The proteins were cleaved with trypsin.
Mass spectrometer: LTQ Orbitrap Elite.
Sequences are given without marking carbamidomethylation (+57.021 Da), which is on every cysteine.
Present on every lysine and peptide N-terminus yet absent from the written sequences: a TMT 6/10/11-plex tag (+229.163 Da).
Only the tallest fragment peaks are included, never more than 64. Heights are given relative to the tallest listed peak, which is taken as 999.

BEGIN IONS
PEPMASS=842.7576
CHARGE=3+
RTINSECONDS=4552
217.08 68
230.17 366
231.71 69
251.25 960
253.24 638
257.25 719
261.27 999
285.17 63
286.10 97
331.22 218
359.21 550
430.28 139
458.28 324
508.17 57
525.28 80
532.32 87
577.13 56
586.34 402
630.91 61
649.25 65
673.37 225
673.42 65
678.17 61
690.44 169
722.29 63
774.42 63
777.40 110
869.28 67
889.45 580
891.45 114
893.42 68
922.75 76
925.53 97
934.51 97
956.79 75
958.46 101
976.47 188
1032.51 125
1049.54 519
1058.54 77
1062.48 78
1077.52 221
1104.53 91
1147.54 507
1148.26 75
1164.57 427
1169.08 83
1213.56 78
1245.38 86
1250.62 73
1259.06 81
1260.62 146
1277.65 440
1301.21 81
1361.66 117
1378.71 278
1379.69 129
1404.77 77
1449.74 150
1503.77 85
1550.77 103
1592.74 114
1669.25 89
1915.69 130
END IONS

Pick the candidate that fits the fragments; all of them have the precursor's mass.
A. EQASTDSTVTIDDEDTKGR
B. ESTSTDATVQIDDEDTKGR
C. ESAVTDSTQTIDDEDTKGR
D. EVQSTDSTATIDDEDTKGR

D fits best. Ion matches (b and y): 9 for A, 8 for B, 9 for C and 18 for D.

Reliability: 0.99
Ions assigned: 889.45 [b6]; 359.21 [b1]; 1049.54 [y7]; 1147.54 [y8-NH3]; 1277.65 [y9]; 1164.57 [y8]; 586.34 [b3]; 230.17 [cleaved tag]; 458.28 [b2]; 1378.71 [y10]; 673.37 [b4]; 1077.52 [b8]; 331.22 [a1]; 976.47 [b7]; 690.44 [y4]; 1449.74 [y11]; 1260.62 [y9-NH3]; 430.28 [a2]; 1032.51 [y7-NH3]; 1361.66 [y10-NH3]; 1592.74 [b13]; 1550.77 [y12]; 958.46 [b7-H2O]; 934.51 [y6]; 525.28 [y7++]; 217.08 [int(TD)]; 673.42 [y4-NH3]; 774.42 [b5]